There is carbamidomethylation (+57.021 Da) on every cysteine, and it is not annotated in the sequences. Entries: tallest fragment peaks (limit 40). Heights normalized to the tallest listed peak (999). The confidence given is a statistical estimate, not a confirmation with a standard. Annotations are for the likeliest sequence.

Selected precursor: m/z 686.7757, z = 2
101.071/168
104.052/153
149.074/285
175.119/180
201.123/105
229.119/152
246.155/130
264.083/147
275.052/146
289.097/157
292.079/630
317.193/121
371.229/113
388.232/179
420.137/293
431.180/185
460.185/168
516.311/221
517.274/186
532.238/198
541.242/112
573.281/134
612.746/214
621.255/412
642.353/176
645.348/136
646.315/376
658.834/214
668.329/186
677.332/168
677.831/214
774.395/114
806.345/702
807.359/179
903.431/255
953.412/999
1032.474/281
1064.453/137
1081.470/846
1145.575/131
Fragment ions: {"y1 +R": 175.119, "y2 +A": 246.155, "y3 +A": 317.193, "y4 +A": 388.232, "y5 +E": 517.274, "y6 +E": 646.315, "y7 +C": 806.345, "y8 +F": 953.412, "y9 +Q": 1081.470, "y9 2+": 541.242, "y10 2+ +C": 621.255, "b2 +MC": 292.079, "b3 +Q": 420.137, "y9-NH3": 1064.453, "y9-H2O 2+": 532.238, "y10-NH3 2+": 612.746, "a2": 264.083, "int. CQ": 289.097, "imm. Q": 101.071, "imm. M": 104.052}
Shortlist:
1. MCQFCEEAAAR 0.99
Mods: only the fixed ones | Elemental formula: C54H85N17O19S3 | Error: -0.1 ppm | Observed mass: 1371.537 Da

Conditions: Experimental condition: run type: standard. The spectra were recorded with HCD fragmentation. The peptides are synthetic standards.